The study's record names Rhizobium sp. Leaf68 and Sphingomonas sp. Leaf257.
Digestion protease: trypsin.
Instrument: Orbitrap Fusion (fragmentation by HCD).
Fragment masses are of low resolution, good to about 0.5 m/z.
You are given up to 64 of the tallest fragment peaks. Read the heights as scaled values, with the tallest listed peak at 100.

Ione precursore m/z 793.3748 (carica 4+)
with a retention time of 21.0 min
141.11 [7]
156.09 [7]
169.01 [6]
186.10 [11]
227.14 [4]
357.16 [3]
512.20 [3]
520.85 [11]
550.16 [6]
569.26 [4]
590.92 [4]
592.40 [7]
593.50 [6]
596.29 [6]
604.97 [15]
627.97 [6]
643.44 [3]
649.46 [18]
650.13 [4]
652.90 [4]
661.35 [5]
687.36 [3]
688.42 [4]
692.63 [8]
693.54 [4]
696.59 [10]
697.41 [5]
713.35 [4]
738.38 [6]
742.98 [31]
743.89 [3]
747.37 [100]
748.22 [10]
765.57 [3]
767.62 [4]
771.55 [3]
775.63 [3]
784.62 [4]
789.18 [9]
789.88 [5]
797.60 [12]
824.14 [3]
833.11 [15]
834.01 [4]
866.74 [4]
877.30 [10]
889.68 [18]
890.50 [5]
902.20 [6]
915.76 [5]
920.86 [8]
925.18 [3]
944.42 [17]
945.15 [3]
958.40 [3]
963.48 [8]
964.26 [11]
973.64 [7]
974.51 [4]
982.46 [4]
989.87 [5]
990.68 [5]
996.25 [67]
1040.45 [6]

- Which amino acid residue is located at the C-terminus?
  H (histidine).

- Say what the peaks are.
  y1 at 156.09, b2 at 186.10, y2 at 227.14, y5 at 550.16, y19+++ at 649.46, y13++ at 696.59, y15++ at 797.60, y16++ at 833.11, y26+++ at 877.30, y17++ at 889.68, y18++ at 925.18, y28+++ at 944.42, y29+++ at 963.48, y19++ at 973.64, y30+++ at 996.25

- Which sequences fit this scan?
  ANPGSDSRPTAGNPALATTHAPEHQAAHGEAH
Est. probability: 99%

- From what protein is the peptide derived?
  NADH-quinone oxidoreductase chain 13 (NS258_06780, A0A147JAB1, Sphingomonas sanguinis), residues 485 to 516; number of other genes with the same peptide: 2.

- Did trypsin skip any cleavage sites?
  There are none.

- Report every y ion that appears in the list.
  y1, y2, y5, y13, y15, y16, y17, y18, y19, y26, y28, y29 and y30.

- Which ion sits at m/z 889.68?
  The ion observed at m/z 889.68 is y17++. It represents the last 17 residues (LATTHAPEHQAAHGEAH), charge 2+.